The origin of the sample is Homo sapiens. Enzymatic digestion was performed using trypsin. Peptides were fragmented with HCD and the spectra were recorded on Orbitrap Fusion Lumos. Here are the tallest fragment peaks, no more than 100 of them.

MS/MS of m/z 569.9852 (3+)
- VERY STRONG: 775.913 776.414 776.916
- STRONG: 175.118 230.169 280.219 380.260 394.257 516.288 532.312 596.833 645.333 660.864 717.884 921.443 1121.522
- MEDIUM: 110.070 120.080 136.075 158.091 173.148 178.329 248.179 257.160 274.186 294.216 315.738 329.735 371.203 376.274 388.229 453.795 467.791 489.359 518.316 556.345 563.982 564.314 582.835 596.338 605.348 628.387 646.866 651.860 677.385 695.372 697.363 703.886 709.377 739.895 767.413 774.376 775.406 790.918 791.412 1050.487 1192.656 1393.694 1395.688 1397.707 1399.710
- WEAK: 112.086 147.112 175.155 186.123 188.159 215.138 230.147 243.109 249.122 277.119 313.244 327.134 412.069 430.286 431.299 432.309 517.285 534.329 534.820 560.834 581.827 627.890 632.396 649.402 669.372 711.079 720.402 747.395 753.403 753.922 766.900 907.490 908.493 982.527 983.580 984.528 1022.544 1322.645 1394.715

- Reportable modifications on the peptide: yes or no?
  Yes. The peptide carries the following: a TMT 6/10/11-plex tag on the N-terminus and a TMT 6/10/11-plex tag on K1.

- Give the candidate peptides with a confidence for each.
  1. (tmt)-K(tmt)AEFEEQNVR, confident, 99%

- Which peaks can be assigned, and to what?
  R-17 immonium at 112.086, F immonium at 120.080, y1-17 at 158.091, y1 at 175.118, intact tag at 230.169, y2-17 at 257.160, y2 at 274.186, b1^2+ at 294.216, b2^2+ at 329.735, y3-17 at 371.203, y3 at 388.229, b3^2+ at 394.257, b4^2+ at 467.791, y4 at 516.288, b5^2+ at 532.312, parent-18^3+ at 563.982, parent-17^3+ at 564.314, b6^2+ at 596.833, y5 at 645.333, b7-18^2+ at 651.860, b7^2+ at 660.864, b8-17^2+ at 709.377, b8^2+ at 717.884, b9^2+ at 767.413, y6 at 774.376, y7 at 921.443, y8 at 1050.487, y9 at 1121.522, b6 at 1192.656

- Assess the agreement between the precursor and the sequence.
  Against the calculated m/z of 569.9859, the error is -1.1 ppm.

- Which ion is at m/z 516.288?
  The ion at m/z 516.288 is y4, corresponding to the last 4 residues (QNVR), charge 1+.

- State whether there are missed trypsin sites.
  No cut occurred after K1, so the count is 1.